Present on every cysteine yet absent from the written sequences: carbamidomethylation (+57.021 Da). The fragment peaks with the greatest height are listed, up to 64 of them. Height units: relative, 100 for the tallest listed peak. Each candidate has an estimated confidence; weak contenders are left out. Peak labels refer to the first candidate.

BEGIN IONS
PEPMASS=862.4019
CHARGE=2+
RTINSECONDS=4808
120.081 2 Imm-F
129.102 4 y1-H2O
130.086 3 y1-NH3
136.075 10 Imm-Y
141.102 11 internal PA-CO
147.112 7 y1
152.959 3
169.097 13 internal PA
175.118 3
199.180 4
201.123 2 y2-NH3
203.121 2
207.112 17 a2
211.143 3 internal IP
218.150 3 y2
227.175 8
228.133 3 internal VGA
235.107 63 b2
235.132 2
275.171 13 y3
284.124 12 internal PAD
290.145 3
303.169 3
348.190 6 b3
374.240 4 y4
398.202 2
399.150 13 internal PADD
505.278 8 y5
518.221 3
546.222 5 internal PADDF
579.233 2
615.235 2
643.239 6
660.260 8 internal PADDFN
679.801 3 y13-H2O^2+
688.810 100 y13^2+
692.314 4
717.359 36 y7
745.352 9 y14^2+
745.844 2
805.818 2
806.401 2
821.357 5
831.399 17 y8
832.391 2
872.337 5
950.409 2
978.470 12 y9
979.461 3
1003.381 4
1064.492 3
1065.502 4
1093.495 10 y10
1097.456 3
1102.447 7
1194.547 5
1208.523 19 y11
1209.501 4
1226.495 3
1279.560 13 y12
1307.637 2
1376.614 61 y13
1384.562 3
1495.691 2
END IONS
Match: YAIPADDFNPDMVGAK
ID confidence: secure, 99%
PTMs: none | Formula: C77H114N18O25S | Theoretical neutral mass: 1722.7923 Da | Intensity explained: 81% | Neutral mass: 1722.789 Da | Order not fixed by the main ion series: Y1-A2, P10-D11

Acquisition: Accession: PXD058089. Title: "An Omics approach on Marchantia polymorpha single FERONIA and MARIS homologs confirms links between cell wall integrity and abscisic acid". The sample was prepared from Marchantia polymorpha. Sample conditions: run type: fraction series; material: thallus with rhizoids; pooled conditions: Tak-1, Tak-2, Mpfer-1, Mpmri-1; extract: strong cation exchange fractionation; fraction: SCX fraction 5. The peptides result from digestion with trypsin. Mass spectrometer: Q Exactive Plus. Fragmentation method: HCD.